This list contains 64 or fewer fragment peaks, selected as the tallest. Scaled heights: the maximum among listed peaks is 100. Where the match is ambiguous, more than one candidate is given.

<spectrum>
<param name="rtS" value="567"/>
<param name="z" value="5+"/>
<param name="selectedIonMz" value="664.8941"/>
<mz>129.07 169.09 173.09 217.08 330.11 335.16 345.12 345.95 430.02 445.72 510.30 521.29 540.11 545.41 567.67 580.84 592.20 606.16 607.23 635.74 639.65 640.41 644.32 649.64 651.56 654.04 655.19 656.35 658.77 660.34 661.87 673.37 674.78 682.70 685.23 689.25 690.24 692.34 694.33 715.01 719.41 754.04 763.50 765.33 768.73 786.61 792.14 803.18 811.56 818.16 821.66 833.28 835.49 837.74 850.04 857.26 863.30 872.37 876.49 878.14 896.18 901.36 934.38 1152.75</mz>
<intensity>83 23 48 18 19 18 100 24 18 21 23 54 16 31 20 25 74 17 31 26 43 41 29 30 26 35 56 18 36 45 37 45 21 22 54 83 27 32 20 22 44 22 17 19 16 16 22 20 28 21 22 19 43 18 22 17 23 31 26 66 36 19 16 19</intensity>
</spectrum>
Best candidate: SLKSEDETDEDHVQDHKHGADEEPAADTSK
Probability correct: 0.90
Mods: none; Molecular formula: C134H206N40O59; Calculated monoisotopic mass: 3319.4349 Da; Error: -0.2 ppm; Matched intensity: 31%; Bonds covered: 9 of 29; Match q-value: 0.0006; Protein match: LD07342p (mip130, Q9W542); Location: 791-820; Order not shown by the fragments: S1-E5, E7-T8, D9-D21, A26-D27, T28-K30
Peak assignments:
- y1-H2O, 129.07
- a2, 173.09
- y3, 335.16
- b8++, 445.72
- y5, 521.29
- b5, 545.41
- b10++ or y11++, 567.67
- y6, 592.20
- b6, 660.34
- y7, 689.25
- y7 iso1, 690.24
- b21+++, 792.14
- y8, 818.16
- b23+++, 878.14
- b25+++, 934.38

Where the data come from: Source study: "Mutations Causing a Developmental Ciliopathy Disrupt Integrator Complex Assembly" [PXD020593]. The study covers Drosophila melanogaster and Homo sapiens. The proteins had been digested by trypsin. The measurements were made on Orbitrap Fusion. Fragment masses are of low resolution, good to about 0.5 m/z.